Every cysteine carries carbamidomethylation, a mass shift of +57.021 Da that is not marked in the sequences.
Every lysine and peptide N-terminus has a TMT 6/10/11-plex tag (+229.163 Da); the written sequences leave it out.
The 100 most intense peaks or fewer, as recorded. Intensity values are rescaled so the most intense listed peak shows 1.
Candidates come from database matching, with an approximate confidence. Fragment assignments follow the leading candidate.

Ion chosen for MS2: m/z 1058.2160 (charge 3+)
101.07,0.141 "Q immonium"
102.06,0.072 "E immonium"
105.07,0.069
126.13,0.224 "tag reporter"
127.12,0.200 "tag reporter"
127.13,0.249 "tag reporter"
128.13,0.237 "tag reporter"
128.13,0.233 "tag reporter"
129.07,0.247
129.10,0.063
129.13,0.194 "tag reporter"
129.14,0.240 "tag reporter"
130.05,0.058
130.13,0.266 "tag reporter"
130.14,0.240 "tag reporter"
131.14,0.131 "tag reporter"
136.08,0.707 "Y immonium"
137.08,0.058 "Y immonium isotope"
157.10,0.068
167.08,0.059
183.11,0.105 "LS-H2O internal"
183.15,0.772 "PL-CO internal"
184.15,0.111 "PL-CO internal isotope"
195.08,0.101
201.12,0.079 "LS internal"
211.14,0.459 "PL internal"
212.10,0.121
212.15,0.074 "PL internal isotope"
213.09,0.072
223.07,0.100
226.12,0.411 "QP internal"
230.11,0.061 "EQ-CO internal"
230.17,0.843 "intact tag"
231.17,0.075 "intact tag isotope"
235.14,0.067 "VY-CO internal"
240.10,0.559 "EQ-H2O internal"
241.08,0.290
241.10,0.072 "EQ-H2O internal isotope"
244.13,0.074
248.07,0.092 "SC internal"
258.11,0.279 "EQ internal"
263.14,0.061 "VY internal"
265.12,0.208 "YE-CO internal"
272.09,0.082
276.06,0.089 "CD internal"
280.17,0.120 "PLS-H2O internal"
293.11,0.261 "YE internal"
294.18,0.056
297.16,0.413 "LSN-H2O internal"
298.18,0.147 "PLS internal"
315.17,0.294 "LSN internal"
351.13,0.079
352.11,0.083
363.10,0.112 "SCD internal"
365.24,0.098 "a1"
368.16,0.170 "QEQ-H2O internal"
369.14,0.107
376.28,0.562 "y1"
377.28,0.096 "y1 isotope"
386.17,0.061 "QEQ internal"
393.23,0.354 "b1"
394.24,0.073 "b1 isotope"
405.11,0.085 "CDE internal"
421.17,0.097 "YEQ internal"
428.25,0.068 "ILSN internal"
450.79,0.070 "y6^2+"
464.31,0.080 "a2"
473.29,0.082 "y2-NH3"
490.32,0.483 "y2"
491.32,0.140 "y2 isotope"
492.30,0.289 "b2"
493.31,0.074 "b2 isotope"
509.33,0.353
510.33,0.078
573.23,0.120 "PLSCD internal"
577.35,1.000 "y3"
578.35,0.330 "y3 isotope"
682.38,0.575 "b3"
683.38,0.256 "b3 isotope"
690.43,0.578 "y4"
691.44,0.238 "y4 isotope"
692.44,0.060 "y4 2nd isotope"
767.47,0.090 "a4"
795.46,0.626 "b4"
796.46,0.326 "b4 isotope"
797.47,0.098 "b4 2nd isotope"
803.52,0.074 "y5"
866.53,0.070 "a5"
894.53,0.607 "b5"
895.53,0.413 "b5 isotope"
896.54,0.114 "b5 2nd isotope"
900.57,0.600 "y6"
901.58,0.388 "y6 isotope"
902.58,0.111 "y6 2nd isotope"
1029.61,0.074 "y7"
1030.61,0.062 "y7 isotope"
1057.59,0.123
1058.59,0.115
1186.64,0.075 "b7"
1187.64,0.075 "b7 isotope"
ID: YVW(kyn)LVYEQEQPLSCDEPILSNK - 90%
Precursor error: +1.8 ppm; Intensity explained: 89%; Protein: Phosphatidylethanolamine-binding protein 1 (Pebp1, P70296); Residues the ladder does not order: Y6-E7, Q8-D15

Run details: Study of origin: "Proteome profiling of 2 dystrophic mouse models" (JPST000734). Species of origin: Mus musculus. Proteome profiling of tibialis anterior muscle from wild-type C57BL/6 mice and two dystrophin-deficient Duchenne muscular dystrophy models (mdx and mdx52) at three ages, with three mice per group. Each age was analysed as one TMT10 set containing all three genotypes, then fractionated by peptide isoelectric focusing. The digesting enzyme was trypsin. Run on Q Exactive, fragmented with HCD.